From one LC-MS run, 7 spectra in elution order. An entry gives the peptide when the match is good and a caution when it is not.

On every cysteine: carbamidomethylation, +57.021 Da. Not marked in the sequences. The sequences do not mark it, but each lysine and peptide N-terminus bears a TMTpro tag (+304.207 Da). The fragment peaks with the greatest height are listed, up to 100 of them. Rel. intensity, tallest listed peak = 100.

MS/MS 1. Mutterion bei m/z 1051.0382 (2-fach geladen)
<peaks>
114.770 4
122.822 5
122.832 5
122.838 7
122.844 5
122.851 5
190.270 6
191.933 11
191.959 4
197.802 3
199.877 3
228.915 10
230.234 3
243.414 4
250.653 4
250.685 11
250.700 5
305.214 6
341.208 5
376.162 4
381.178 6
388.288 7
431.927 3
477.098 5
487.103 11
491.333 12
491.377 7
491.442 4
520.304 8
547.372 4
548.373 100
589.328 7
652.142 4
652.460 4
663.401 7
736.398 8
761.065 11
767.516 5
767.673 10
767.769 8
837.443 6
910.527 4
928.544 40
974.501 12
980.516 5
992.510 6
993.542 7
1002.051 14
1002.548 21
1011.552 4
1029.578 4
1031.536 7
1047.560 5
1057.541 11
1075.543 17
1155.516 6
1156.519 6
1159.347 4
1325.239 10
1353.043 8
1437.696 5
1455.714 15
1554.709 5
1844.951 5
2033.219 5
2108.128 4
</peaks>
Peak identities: 548.373 y(2)+ +PK, 663.401 y(3)+ +D, 928.544 y(6)+ +PPA, 520.304 b(2)+ +SQ, 910.527 y(6)-H2O+, 589.328 b(3)-H3PO4+, 736.398 b(4)-H3PO4+, 837.443 b(5)-H3PO4+, 974.501 b(6)-H3PO4+, 1075.543 b(7)-H3PO4+, 1155.516 b(7)-H2O+, 1455.714 b(11)-H3PO4+, 1002.051 prec-H3PO4++, 381.178 internal-PPAD, 305.214 tag ion, 1002.548 prec-H3PO4++ 13C, 1156.519 b(7)-H2O+ 13C
ID: SQS(ph)FTHTPPADPK
Chance of being right: 75%
Other contenders: SQSFTHT(ph)PPADPK, 10%; SQSFT(ph)HTPPADPK, 5%
Protein match: Centrosomal protein of 170 kDa protein B (Cep170b, Q80U49)
Precursor neutral mass: 2100.062 Da

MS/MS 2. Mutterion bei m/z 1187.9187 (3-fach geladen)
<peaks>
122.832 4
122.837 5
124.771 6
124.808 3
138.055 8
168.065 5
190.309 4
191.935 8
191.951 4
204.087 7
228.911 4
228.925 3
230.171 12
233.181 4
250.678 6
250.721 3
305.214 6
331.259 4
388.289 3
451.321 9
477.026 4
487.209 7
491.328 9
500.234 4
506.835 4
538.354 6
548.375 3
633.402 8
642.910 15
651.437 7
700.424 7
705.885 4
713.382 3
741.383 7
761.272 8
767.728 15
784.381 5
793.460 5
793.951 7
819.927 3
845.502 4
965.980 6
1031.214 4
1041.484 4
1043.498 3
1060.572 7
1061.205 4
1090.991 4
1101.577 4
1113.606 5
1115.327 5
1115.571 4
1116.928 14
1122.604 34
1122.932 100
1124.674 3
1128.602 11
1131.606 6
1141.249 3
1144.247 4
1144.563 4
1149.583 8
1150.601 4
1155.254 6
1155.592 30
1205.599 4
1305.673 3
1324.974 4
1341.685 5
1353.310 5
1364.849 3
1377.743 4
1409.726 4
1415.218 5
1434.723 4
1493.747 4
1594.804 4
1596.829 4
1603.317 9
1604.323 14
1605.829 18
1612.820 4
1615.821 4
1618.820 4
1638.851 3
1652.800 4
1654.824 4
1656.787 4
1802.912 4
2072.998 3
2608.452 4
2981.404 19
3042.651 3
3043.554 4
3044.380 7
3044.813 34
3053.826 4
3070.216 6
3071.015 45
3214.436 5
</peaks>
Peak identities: 451.321 y(1)+ +K, 538.354 y(2)+ +S, 651.437 y(3)+ +L, 642.910 y(6)++ +SNK, 700.424 y(7)++ +D, 793.460 y(9)++ +AD, 633.402 b(3)+ +TAR, 1060.572 b(7)+, 1131.606 b(8)+ +A, 1113.606 b(8)-H2O+, 705.885 b(11)-H3PO4++, 1155.254 prec-H3PO4+++, 305.214 tag ion
ID: TARPNSEAPLS(ph)GS(ph)EDADDSNKLSK
Chance of being right: 85%
Other contenders: n/a
Modified residues: phosphorylation on S11 and phosphorylation on S13
Elemental formula: C124[13C]21H242N34[15N]6O58P2
Protein match: Eukaryotic translation initiation factor 5B (Eif5b, Q05D44)
Precursor neutral mass: 3560.734 Da

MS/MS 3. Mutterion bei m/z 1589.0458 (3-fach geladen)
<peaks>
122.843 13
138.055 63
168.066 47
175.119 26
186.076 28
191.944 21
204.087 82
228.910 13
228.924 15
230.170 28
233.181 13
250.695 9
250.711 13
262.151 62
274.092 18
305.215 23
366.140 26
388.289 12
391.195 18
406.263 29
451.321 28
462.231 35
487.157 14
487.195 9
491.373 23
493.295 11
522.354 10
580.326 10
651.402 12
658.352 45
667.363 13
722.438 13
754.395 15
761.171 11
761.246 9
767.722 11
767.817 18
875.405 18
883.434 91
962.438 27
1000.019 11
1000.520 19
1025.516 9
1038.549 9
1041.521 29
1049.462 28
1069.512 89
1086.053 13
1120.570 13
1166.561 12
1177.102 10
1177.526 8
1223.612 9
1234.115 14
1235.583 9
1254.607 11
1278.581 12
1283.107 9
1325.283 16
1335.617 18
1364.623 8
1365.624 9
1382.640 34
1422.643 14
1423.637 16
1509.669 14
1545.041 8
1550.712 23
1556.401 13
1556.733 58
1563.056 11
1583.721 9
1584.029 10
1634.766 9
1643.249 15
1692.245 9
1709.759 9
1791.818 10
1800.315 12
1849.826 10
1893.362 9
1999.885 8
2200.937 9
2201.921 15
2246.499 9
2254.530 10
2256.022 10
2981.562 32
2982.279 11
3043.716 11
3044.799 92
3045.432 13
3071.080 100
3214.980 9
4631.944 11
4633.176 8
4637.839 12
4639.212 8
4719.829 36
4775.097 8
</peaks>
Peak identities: 175.119 y(1)+ +R, 262.151 y(2)+ +S, 391.195 y(3)+ +E, 462.231 y(4)+ +A, 658.352 y(6)+ +PV, 875.405 y(8)+ +GC, 962.438 y(9)+ +S, 1049.462 y(10)+ +S, 1177.526 y(11)+ +Q, 1278.581 y(12)+ +T, 1422.643 y(14)+ +SG, 1509.669 y(15)+ +S, 1709.759 y(17)+ +SL, 2200.937 y(21)+, 1692.245 y(29)++, 406.263 b(1)+ +T, 493.295 b(2)+ +S, 580.326 b(3)+ +S, 667.363 b(4)+ +S, 754.395 b(5)+ +S, 883.434 b(6)+ +E, 1069.512 b(7)+ +W, 1166.561 b(8)+ +P, 1382.640 b(10)+ +SE, 1000.019 b(13)++ +PSK, 1283.107 b(18)++, 1643.249 y(29)-H3PO4++, 1235.583 b(9)-H2O+, 1364.623 b(10)-H2O+, 1234.115 b(18)-H3PO4++, 1849.826 b(29)-H2O++, 1041.521 a(7)+, 305.215 tag ion, 1000.520 b(13)++ 13C, 1365.624 b(10)-H2O+ 13C, 1423.637 y(14)+ 13C
ID: TSSSSEWPSEPSKGNS(ph)LDSDECSLSSGTQSSGCPVAESR
Chance of being right: 90%
Other contenders: TSSSSEWPSEPS(ph)KGNSLDSDECSLSSGTQSSGCPVAESR, 5%
Modified residues: phosphorylation on S16
Elemental formula: C177[13C]14H305N50[15N]4O81PS2
Protein match: Rho guanine nucleotide exchange factor TIAM2 (Tiam2, Q6ZPF3)
Precursor neutral mass: 4764.116 Da

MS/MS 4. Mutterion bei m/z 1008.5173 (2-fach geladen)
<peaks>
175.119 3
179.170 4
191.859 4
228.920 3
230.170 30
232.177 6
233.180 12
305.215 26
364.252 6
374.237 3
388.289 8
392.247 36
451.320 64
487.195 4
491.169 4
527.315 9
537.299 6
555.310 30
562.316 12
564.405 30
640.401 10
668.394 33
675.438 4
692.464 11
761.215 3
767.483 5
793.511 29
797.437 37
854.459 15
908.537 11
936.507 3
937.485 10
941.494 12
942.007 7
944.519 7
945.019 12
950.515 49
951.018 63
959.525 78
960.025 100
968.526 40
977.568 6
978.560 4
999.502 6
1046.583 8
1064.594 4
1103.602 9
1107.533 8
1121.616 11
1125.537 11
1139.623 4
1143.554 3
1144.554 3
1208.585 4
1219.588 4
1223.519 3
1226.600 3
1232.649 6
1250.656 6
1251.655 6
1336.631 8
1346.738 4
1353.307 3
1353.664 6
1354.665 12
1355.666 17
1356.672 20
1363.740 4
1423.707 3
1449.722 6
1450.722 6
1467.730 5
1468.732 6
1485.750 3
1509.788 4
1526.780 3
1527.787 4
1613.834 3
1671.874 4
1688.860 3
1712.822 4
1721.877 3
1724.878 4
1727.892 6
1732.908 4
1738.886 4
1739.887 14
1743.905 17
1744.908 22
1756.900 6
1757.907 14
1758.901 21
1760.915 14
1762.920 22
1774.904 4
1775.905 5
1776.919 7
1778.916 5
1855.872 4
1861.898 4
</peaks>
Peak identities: 451.320 y(1)+ +K, 564.405 y(2)+ +L, 692.464 y(3)+ +Q, 793.511 y(4)+ +T, 908.537 y(5)+ +D, 1219.588 y(8)+ +GSS(ph), 392.247 b(1)+ +S, 555.310 b(2)+ +Y, 668.394 b(3)+ +L, 797.437 b(4)+ +E, 854.459 b(5)+ +G, 941.494 b(6)+ +S, 1223.519 b(8)+ +S(ph)D, 675.438 y(3)-NH3+, 977.568 y(6)-H3PO4+, 1064.594 y(7)-H3PO4+, 1144.554 y(7)-H2O+, 1121.616 y(8)-H3PO4+, 1250.656 y(9)-H3PO4+, 1363.740 y(10)-H3PO4+, 537.299 b(2)-H2O+, 1125.537 b(8)-H3PO4+, 1467.730 b(11)-H3PO4+, 364.252 a(1)+, 527.315 a(2)+, 640.401 a(3)+, 959.525 prec-H3PO4++, 999.502 prec-H2O++, 305.215 tag ion, 960.025 prec-H3PO4++ 13C, 1251.655 y(9)-H3PO4+ 13C, 1468.732 b(11)-H3PO4+ 13C
ID: SYLEGSS(ph)DTQLK
Chance of being right: 98%
Other contenders: n/a
Modified residues: phosphorylation on S7
Elemental formula: C72[13C]14H141N16[15N]4O32P
Protein match: Probable ATP-dependent RNA helicase DDX20 (Ddx20, Q9JJY4)
Precursor neutral mass: 2015.020 Da

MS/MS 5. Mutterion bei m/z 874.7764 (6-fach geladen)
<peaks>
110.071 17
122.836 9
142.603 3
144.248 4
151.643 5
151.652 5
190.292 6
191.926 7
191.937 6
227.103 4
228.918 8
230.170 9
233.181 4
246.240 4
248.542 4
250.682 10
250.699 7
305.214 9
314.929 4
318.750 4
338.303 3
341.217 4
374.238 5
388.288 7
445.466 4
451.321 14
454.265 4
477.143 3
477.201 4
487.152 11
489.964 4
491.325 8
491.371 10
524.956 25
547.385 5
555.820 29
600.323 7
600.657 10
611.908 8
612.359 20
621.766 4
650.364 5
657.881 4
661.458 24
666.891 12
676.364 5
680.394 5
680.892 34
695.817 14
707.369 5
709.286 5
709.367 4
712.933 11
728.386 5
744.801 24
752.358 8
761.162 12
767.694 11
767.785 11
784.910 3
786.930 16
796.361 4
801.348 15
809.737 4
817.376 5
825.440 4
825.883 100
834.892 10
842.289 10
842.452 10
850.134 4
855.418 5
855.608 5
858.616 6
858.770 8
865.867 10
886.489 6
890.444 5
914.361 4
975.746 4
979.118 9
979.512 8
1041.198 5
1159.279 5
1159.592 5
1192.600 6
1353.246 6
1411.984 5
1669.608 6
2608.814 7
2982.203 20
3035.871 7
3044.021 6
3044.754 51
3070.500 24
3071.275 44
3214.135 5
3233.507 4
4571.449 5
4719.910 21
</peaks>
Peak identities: 451.321 y(1)+ +K, 661.458 y(3)+ +PL, 547.385 y(4)++ +K, 611.908 y(5)++ +E, 712.933 y(7)++ +SD, 555.820 b(4)++, 612.359 b(5)++ +L, 680.892 b(6)++ +H, 454.265 b(6)+++, 786.930 b(8)++ +PD, 524.956 b(8)+++, 600.323 b(10)+++ +PE, 886.489 y(10)-H3PO4++, 110.071 immonium H, 305.214 tag ion, 600.657 b(10)+++ 13C
ID: EKEDLHPDPEVQS(ph)AKDETFGEYS(ph)DSDEKPLK
Chance of being right: 50%
Other contenders: EKEDLHPDPEVQSAKDET(ph)FGEYS(ph)DSDEKPLK, 25%
Precursor neutral mass: 5242.615 Da

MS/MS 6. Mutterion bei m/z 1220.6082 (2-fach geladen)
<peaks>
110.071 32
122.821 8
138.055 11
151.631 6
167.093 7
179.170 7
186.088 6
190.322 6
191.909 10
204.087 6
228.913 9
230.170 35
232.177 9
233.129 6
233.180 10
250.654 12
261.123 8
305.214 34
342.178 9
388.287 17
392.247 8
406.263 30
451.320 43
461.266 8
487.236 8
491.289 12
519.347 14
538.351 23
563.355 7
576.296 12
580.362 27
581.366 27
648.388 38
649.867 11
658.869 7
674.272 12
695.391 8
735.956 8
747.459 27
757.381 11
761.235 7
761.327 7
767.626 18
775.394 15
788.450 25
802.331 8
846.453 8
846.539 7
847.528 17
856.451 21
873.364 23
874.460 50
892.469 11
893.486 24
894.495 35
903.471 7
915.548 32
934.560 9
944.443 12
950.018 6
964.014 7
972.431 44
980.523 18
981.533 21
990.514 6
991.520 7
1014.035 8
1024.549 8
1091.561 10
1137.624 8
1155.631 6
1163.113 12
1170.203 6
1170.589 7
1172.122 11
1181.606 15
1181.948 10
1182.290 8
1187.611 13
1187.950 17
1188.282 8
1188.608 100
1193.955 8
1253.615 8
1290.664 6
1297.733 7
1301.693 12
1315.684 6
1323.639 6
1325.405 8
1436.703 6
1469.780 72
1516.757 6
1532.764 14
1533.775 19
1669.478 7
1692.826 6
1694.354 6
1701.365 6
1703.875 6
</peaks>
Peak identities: 451.320 y(1)+ +K, 538.351 y(2)+ +S, 788.450 y(4)+ +SY, 1187.611 y(8)+, 392.247 b(1)+ +S, 674.272 b(3)+ +S(ph)D, 802.331 b(4)+ +Q, 873.364 b(5)+ +A, 972.431 b(6)+ +V, 1253.615 b(9)+ +PAI, 1170.589 y(8)-NH3+, 461.266 b(2)-H3PO4+, 576.296 b(3)-H3PO4+, 775.394 b(5)-H3PO4+, 874.460 b(6)-H3PO4+, 1155.631 b(9)-H3PO4+, 944.443 a(6)+, 305.214 tag ion
ID: SS(ph)DQAVPAIPTSNSYSK
Chance of being right: 85%
Other contenders: n/a
Modified residues: phosphorylation on S2
Elemental formula: C90[13C]14H169N22[15N]4O38P
Protein match: Serine/threonine-protein kinase MARK2 (Mark2, Q05512)
Precursor neutral mass: 2439.202 Da

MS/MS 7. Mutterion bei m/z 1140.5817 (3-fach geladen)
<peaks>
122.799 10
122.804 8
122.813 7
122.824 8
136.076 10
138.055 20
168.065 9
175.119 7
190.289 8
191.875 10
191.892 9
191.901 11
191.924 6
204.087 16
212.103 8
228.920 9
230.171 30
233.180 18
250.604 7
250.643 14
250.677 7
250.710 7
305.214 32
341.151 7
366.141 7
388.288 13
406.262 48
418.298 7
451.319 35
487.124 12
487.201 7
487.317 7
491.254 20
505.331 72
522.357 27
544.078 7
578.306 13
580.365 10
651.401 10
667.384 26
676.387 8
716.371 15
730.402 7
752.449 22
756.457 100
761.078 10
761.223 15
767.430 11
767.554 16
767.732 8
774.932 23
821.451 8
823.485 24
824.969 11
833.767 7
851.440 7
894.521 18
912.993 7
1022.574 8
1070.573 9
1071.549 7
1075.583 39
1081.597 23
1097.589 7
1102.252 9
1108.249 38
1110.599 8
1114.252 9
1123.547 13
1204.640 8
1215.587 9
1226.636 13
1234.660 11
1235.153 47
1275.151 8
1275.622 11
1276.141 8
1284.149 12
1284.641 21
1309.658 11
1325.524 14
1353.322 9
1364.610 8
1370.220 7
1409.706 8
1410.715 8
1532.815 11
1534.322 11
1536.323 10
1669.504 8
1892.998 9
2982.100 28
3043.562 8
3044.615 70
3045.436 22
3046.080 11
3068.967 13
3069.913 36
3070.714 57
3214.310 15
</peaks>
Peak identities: 451.319 y(1)+ +K, 522.357 y(2)+ +A, 651.401 y(3)+ +E, 752.449 y(4)+ +T, 823.485 y(5)+ +A, 894.521 y(6)+ +A, 1022.574 y(7)+ +Q, 1409.706 y(11)+, 406.262 b(1)+ +T, 505.331 b(2)+ +V, 1204.640 b(8)+, 1234.660 y(22)-H3PO4++, 487.317 b(2)-H2O+, 756.457 b(5)-H3PO4+, 716.371 b(11)-H3PO4++, 305.214 tag ion, 1410.715 y(11)+ 13C
ID: TVPAT(ph)PPRTGS(ph)PLTVATGNDQAATEAK
Chance of being right: 90%
Other contenders: TVPAT(ph)PPRT(ph)GSPLTVATGNDQAATEAK, 5%
Modified residues: phosphorylation on T5 and phosphorylation on S11
Elemental formula: C128[13C]14H239N35[15N]4O53P2
Protein match: SH3-containing GRB2-like protein 3-interacting protein 1 (Sgip1, Q8VD37)
Precursor neutral mass: 3418.723 Da

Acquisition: The material is from Mus musculus. Sample details: material: whole brain; time: postnatal day 21; extract: phosphopeptide immunoaffinity enrichment. Protease: trypsin. Instrument: Orbitrap Fusion, HCD.